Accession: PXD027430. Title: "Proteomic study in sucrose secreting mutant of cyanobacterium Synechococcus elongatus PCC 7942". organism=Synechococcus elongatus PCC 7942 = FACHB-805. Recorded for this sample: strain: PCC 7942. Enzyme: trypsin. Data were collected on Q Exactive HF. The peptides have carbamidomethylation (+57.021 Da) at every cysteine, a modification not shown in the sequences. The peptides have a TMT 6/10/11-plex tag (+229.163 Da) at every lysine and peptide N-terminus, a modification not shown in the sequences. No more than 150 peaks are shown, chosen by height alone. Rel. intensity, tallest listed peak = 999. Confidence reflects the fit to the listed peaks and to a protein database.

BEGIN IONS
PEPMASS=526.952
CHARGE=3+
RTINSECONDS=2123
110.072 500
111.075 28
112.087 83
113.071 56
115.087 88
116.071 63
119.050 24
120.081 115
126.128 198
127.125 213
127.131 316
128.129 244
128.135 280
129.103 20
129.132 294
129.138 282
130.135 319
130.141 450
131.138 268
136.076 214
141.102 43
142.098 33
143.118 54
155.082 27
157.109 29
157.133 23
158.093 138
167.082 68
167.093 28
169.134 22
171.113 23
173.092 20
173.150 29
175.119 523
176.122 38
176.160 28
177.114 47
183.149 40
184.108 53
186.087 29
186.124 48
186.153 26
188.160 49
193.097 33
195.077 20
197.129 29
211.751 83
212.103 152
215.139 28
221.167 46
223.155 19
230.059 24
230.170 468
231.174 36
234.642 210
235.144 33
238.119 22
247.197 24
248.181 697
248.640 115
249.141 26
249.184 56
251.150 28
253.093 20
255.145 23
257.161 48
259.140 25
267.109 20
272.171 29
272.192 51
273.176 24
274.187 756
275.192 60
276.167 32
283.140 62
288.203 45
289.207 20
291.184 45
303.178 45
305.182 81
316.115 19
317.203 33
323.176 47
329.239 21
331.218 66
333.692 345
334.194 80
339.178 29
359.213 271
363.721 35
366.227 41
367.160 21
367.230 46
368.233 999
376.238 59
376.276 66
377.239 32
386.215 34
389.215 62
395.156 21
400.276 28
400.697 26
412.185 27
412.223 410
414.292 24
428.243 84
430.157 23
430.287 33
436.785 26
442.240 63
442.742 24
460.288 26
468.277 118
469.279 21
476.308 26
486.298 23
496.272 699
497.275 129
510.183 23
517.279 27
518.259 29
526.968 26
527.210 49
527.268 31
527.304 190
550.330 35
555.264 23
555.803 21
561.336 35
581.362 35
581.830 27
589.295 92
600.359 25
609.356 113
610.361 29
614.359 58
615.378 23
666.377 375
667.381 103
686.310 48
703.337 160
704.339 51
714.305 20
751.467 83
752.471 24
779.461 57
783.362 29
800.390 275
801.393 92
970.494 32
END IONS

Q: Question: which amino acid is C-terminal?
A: The residue is arginine (R).

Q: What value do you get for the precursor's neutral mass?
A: Result 1577.834 Da; calc: (m/z − 1.00728) × 3.

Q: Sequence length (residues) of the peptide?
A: 12 residues in total.

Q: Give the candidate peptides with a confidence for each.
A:
  EHLGLPNAEDVR, near certain

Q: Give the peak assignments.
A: 110.072: immonium H | 111.075: immonium H isotope | 112.087: immonium R-NH3 | 126.128: reporter | 127.125: reporter | 127.131: reporter | 128.129: reporter | 128.135: reporter | 129.132: reporter | 129.138: reporter | 130.135: reporter | 130.141: reporter | 131.138: reporter | 143.118: internal LG-CO | 157.109: y1-H2O+ | 158.093: y1-NH3+ | 171.113: internal LG | 175.119: y1+ | 176.122: y1+ isotope | 184.108: internal PN-CO | 186.087: internal NA | 212.103: internal PN | 223.155: internal HL-CO | 230.170: tag ion | 231.174: tag ion isotope | 248.640: b2++ | 249.141: b2++ isotope | 251.150: internal HL | 257.161: y2-NH3+ | 274.187: y2+ | 275.192: y2+ isotope | 283.140: internal PNA | 305.182: b3++ | 316.115: internal AED | 331.218: a1+ | 333.692: b4++ | 334.194: b4++ isotope | 359.213: b1+ | 389.215: y3+ | 400.697: y7++ | 412.185: internal PNAE | 430.157: internal NAED | 468.277: a2+ | 469.279: a2+ isotope | 496.272: b2+ | 497.275: b2+ isotope | 518.259: y4+ | 527.210: internal PNAED | 581.362: a3+ | 589.295: y5+ | 609.356: b3+ | 610.361: b3+ isotope | 666.377: b4+ | 667.381: b4+ isotope | 686.310: y6-NH3+ | 703.337: y6+ | 704.339: y6+ isotope | 751.467: a5+ | 752.471: a5+ isotope | 779.461: b5+ | 783.362: y7-NH3+ | 800.390: y7+ | 801.393: y7+ isotope | 970.494: y9+

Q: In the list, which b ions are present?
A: b1, b2, b3, b4 and b5.

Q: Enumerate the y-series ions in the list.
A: y1, y2, y3, y4, y5, y6, y7 and y9.

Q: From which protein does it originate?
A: Phosphomethylpyrimidine synthase (thiC, Q31P93), residues 342 to 353; the same sequence is also encoded elsewhere (other genes: 1).